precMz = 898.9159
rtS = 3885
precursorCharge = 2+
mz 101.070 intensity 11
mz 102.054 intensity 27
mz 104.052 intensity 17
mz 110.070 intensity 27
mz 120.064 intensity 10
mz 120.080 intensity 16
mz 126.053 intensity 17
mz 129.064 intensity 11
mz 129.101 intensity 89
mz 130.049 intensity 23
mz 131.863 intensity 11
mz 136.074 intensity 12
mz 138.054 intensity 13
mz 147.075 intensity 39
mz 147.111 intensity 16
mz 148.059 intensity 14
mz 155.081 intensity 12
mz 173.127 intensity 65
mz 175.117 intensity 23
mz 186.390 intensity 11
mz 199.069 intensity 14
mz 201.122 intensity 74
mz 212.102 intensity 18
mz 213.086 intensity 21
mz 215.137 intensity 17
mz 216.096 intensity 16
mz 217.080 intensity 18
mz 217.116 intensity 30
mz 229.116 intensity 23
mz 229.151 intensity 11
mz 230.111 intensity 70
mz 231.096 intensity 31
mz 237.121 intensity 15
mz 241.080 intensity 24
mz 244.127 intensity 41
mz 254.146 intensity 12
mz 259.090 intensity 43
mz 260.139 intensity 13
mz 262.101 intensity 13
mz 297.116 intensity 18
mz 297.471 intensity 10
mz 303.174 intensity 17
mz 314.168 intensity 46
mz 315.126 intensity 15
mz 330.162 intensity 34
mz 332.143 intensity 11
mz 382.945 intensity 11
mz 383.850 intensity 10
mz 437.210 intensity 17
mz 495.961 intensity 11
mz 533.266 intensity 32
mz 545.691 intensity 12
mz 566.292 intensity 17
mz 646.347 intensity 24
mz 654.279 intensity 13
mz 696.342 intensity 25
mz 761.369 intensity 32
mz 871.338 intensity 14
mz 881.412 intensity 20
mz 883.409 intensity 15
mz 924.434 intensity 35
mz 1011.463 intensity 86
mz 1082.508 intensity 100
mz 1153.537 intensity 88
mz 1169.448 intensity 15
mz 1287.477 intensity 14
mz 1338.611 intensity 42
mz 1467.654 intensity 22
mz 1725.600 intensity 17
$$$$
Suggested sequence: SLEEGQAASYDLTEGAR
Estimated probability: 75%
Runners-up: anything else (25%)
Neutral mass: 1795.817 Da
Fragment ions: 175.12 y1; 303.17 y3; 533.27 y5; 646.35 y6; 761.37 y7; 924.43 y8; 1011.46 y9; 1082.51 y10; 1153.54 y11; 1338.61 y13; 1467.65 y14; 201.12 b2; 330.16 b3; 173.13 a2; 212.10 int. AAS-H2O; 230.11 int. AAS; 297.12 int. EGQ-H2O; 315.13 int. EGQ; 101.07 immonium Q; 102.05 immonium E; 136.07 immonium Y

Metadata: organism=Blautia producta ATCC 27340 = DSM 2950. These conditions combined YCFA or BHI medium, different pH values and supplements (yeast extract, short-chain fatty acids or LPS). Full proteomes and low-molecular-weight fractions (after acidic or basic depletion of large proteins) were analysed by bottom-up proteomics, and two conditions were also analysed by top-down proteomics. Recorded for this sample: strain: DSM 2950; genome: CP039126; material: cells; time: exponential phase; medium: YCFA; extract: low-molecular-weight fraction, basic depletion (ACN/TEAB). Proteins were cut into peptides with trypsin. Fragmentation = HCD.